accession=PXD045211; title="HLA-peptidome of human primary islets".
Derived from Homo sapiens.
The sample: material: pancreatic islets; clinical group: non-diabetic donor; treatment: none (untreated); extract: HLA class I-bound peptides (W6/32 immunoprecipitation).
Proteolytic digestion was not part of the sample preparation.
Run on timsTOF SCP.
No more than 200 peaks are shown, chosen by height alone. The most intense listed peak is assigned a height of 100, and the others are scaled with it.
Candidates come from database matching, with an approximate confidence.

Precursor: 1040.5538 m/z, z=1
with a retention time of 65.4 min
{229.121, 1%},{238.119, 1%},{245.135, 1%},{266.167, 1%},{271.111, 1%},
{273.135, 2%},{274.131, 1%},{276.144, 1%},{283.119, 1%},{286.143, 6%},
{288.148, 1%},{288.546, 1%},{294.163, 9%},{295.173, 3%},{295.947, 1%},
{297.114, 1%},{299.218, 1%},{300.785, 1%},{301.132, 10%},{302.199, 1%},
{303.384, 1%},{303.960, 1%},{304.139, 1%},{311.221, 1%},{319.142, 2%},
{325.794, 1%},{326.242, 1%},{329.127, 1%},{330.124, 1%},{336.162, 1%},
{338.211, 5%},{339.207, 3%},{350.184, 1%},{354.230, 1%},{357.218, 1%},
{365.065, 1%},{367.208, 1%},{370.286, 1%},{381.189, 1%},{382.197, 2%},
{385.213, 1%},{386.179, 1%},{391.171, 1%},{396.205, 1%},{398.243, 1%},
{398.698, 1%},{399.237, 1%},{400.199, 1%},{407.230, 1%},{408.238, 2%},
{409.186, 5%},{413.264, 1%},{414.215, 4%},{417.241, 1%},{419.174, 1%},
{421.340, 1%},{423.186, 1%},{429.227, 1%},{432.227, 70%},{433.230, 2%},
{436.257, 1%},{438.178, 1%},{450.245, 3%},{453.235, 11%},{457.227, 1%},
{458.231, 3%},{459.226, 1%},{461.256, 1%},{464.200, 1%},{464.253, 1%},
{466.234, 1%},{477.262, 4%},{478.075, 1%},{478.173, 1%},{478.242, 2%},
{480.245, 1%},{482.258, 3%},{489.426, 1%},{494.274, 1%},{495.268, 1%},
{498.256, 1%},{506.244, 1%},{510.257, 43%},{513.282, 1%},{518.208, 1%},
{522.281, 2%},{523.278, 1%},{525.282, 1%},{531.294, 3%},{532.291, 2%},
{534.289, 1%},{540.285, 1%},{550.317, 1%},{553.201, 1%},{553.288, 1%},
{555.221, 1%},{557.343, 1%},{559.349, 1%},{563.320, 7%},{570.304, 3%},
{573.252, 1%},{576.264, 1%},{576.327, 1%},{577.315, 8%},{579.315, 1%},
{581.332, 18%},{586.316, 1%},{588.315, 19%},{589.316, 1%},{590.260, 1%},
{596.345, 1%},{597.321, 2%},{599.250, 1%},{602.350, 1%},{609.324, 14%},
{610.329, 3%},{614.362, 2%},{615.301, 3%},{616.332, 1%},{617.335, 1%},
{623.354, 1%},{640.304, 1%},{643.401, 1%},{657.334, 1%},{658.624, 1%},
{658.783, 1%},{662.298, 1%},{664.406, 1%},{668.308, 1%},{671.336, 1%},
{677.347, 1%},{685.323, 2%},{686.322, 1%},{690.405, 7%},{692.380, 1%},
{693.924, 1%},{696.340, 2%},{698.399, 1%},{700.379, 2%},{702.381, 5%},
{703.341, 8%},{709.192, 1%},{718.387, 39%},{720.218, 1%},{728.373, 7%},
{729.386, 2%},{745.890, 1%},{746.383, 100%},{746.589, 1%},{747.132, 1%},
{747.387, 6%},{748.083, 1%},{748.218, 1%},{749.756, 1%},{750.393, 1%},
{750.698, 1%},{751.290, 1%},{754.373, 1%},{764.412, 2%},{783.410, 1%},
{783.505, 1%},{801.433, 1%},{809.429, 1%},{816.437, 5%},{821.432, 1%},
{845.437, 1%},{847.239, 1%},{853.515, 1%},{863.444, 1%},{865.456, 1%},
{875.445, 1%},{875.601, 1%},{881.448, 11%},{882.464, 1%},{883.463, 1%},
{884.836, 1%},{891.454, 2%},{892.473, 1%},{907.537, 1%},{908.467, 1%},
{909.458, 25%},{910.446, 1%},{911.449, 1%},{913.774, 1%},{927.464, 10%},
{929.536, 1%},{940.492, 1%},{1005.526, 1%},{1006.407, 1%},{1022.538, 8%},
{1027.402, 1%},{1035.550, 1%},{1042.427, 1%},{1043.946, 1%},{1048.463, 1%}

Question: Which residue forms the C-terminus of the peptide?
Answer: L/I (leucine or isoleucine).

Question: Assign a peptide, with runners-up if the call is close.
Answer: (-17.03)-QILDGVHYL (confidence 0.99)

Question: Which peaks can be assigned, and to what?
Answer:
- 229.121: internal-LD
- 273.135: internal-HY-CO
- 286.143: internal-LDG
- 301.132: internal-HY
- 338.211: b3
- 385.213: internal-LDGV
- 400.199: internal-VHY
- 409.186: internal-DGVH
- 414.215: y3-H2O
- 432.227: y3
- 433.230: y3 13C
- 453.235: b4
- 457.227: internal-GVHY
- 482.258: a5
- 510.257: b5
- 513.282: y4-H2O
- 531.294: y4
- 532.291: y4 13C
- 581.332: a6
- 588.315: y5
- 589.316: y5 13C
- 609.324: b6
- 610.329: b6 13C
- 685.323: y6-H2O
- 686.322: y6-H2O 13C
- 703.341: y6
- 718.387: a7
- 728.373: b7-H2O
- 729.386: b7-H2O 13C
- 746.383: b7
- 747.387: b7 13C
- 816.437: y7
- 881.448: a8
- 882.464: a8 13C
- 891.454: b8-H2O
- 909.458: b8
- 910.446: b8 13C
- 911.449: b8 13C2
- 1022.538: parent-H2O

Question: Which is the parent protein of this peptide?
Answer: Death-associated protein kinase 3 (DAPK3, O43293), residues 122 to 130.

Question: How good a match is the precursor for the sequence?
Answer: The expected m/z is 1040.5411, making the error +12.2 ppm.

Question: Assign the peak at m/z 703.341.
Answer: You are looking at y6 at m/z 703.341, which corresponds to the last 6 residues (DGVHYL), charge 1+.